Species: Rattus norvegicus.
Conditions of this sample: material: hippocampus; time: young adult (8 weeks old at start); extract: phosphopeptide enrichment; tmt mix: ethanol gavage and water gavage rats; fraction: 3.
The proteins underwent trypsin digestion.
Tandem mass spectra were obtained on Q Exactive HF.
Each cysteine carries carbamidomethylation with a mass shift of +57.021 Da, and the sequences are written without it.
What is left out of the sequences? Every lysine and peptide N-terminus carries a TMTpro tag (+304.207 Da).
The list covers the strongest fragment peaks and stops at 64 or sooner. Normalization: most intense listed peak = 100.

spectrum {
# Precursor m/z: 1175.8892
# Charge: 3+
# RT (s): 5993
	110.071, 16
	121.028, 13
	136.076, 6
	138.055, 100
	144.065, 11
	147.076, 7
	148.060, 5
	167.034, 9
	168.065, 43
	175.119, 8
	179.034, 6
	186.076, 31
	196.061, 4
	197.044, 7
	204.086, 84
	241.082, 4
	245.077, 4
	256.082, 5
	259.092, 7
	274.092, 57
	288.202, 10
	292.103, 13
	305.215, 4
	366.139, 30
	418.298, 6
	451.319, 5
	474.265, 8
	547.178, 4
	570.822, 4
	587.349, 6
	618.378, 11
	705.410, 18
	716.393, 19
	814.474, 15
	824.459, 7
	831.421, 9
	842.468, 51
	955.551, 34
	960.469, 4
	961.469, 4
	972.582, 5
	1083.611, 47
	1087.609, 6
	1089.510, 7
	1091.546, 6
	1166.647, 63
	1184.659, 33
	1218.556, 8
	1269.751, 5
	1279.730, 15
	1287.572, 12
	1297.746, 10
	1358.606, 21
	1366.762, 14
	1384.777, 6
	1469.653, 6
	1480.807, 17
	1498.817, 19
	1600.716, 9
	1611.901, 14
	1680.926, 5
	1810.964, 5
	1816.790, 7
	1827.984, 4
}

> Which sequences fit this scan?
IAESHLQTISNLSENQAS(ph)EEEDELGELR [99%]

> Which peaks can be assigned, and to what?
110.07: Imm-H; 175.12: y1; 241.08: int. EE-H2O; 245.08: int. ED; 259.09: int. EE; 288.20: y2; 305.22: tag ion; 418.30: b1; 474.27: y4; 587.35: y5; 618.38: b3; 705.41: b4; 716.39: y6; 814.47: a5; 824.46: b5-H2O; 831.42: y7; 842.47: b5; 955.55: b6; 960.47: y8; 961.47: y8 M+1; 1083.61: b7; 1089.51: y9; 1166.65: b8-H2O; 1184.66: b8; 1218.56: y10; 1269.75: a9; 1279.73: b9-H2O; 1287.57: y11-H3PO4; 1297.75: b9; 1358.61: y12-H3PO4; 1366.76: b10-H2O; 1384.78: b10; 1480.81: b11-H2O; 1498.82: b11; 1600.72: y14-H3PO4; 1611.90: b12; 1680.93: b13-H2O; 1810.96: b14-NH3; 1816.79: y16-H3PO4; 1827.98: b14

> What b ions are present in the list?
b1, b3, b4, b5, b6, b7, b8, b9, b10, b11, b12 and b14.

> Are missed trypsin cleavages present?
Missed cleavages: none.

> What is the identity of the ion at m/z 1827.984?
The m/z 1827.984 peak is b14, meaning the first 14 residues (IAESHLQTISNLSE), charge 1+.

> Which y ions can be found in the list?
y1, y2, y4, y5, y6, y7, y8, y9 and y10.